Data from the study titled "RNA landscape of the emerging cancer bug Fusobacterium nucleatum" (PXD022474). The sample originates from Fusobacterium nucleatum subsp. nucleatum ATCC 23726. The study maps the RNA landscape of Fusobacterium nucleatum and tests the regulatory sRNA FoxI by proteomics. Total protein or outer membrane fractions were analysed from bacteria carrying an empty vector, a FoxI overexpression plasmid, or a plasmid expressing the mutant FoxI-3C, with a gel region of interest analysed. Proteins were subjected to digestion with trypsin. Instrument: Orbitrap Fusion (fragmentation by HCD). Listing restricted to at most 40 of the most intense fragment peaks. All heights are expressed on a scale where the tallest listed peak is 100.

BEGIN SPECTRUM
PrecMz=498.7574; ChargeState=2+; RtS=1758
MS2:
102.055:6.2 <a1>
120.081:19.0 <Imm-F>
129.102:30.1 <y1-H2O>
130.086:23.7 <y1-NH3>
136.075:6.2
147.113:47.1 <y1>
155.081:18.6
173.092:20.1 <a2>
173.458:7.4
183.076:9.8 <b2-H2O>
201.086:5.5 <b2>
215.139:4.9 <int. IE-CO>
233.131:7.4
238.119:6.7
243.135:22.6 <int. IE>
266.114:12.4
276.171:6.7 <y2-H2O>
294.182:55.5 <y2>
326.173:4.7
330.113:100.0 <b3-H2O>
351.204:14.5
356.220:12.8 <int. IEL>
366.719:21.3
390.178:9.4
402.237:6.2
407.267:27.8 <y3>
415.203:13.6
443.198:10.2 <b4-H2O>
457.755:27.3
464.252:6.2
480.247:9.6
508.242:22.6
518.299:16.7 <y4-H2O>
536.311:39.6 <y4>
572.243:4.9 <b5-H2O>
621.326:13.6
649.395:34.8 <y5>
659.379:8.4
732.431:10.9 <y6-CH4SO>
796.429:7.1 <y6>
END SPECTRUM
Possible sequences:
1) EAM[Oxidation]IELFK - very low
2) EAM[Oxidation]LELFK - very low
3) EAM[Oxidation]IEIFK - very low
The sequence fits with Ile and with Leu.
Observed mass: 995.500 Da